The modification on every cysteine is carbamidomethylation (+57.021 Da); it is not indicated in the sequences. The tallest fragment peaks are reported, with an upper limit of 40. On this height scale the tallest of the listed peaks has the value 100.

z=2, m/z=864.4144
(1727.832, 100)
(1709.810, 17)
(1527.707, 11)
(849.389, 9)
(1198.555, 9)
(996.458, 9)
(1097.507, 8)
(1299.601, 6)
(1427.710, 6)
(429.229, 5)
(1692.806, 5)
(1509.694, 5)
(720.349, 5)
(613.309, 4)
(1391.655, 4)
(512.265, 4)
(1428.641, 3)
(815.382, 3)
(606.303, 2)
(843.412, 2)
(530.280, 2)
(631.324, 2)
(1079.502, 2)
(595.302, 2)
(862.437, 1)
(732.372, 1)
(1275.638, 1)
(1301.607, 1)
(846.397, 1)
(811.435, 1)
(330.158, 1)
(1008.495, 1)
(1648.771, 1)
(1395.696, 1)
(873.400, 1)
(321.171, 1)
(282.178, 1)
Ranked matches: {"VTVETTTFENGLDSSK": "99%"}
Mods: none
Chemical formula: C73H118N18O30
Mass error: -6.9 ppm
Matched intensity: 80%
Backbone bonds with an ion: 10 of 15
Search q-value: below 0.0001
Measured neutral mass: 1726.814 Da
Order not shown by the fragments: V1-T2, G11-D13, S14-K16
Peak assignments:
(1727.832, 100) <prec>
(1709.810, 17) <?>
(1527.707, 11) <y14>
(849.389, 9) <y8>
(1198.555, 9) <y11>
(996.458, 9) <y9>
(1097.507, 8) <y10>
(1299.601, 6) <y12>
(1427.710, 6) <?>
(429.229, 5) <b4>
(1692.806, 5) <?>
(1509.694, 5) <y14-H2O>
(720.349, 5) <y7>
(613.309, 4) <b6-H2O>
(1391.655, 4) <?>
(512.265, 4) <b5-H2O>
(1428.641, 3) <y13>
(815.382, 3) <?>
(606.303, 2) <y6>
(843.412, 2) <?>
(530.280, 2) <b5>
(631.324, 2) <b6>
(1079.502, 2) <y10-H2O>
(595.302, 2) <?>
(862.437, 1) <?>
(732.372, 1) <b7>
(1275.638, 1) <?>
(1301.607, 1) <?>
(846.397, 1) <?>
(811.435, 1) <?>
(330.158, 1) <?>
(1008.495, 1) <b9>
(1648.771, 1) <?>
(1395.696, 1) <?>
(873.400, 1) <?>
(321.171, 1) <y3>
(282.178, 1) <b3-H2O>

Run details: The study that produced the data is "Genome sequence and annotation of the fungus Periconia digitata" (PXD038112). The sample is from Periconia digitata. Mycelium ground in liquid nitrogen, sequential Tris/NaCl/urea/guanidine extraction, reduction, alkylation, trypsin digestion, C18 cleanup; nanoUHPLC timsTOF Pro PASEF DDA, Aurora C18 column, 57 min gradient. Conditions of this sample: strain: Y3 (CNCM I-4278); material: mycelium. Enzymatic digestion was performed using trypsin. Spectra from timsTOF Pro.